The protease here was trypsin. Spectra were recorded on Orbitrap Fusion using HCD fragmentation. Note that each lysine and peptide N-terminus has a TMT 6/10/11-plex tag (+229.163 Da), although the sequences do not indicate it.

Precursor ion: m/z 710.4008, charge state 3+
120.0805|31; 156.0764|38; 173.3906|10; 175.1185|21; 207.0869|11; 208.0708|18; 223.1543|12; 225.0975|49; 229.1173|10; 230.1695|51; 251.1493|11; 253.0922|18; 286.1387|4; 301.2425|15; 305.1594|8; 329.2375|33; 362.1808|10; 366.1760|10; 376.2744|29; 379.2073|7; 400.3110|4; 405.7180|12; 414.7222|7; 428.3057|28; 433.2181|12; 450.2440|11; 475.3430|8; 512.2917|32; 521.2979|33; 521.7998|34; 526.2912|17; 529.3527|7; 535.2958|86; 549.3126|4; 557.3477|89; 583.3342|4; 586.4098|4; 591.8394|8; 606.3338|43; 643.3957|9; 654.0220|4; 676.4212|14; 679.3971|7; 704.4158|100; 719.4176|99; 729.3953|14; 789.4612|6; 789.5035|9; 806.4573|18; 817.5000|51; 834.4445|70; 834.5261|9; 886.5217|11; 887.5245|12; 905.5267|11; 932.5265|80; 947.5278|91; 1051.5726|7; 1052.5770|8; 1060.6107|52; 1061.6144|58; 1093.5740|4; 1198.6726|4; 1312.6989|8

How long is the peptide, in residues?
17 amino acid residues.

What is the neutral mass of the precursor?
In daltons, 2128.181, from (m/z − 1.00728) × 3.

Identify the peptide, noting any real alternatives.
VVEFLDHLIDLGVAGFR
Estimated confidence: near certain
Alternatives: none in contention

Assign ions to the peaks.
120.0805	imm(F)
175.1185	y1+
223.1543	int HL-CO
225.0975	int DH-CO
229.1173	int VE
230.1695	intact tag
251.1493	int HL
253.0922	int DH
286.1387	int DLG
301.2425	a1+
305.1594	y2-NH3+
329.2375	b1+
362.1808	y3-NH3+
366.1760	int LDH
379.2073	y3+
400.3110	a2+
428.3057	b2+
433.2181	y4-NH3+
450.2440	y4+
521.7998	y10-H2O++
526.2912	b7-H2O++
529.3527	a3+
535.2958	b7++
549.3126	y5+
557.3477	b3+
591.8394	b8++
606.3338	y6+
676.4212	a4+
704.4158	b4+
719.4176	y7+
789.5035	a5+
817.5000	b5+
834.4445	y8+
932.5265	b6+
947.5278	y9+
1051.5726	b7-H2O+
1052.5770	b7-H2O+ iso1
1060.6107	y10+
1061.6144	y10+ iso1
1312.6989	y12+

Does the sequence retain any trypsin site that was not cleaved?
Missed sites: 0.

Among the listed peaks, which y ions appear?
y1, y3, y4, y5, y6, y7, y8, y9, y10 and y12.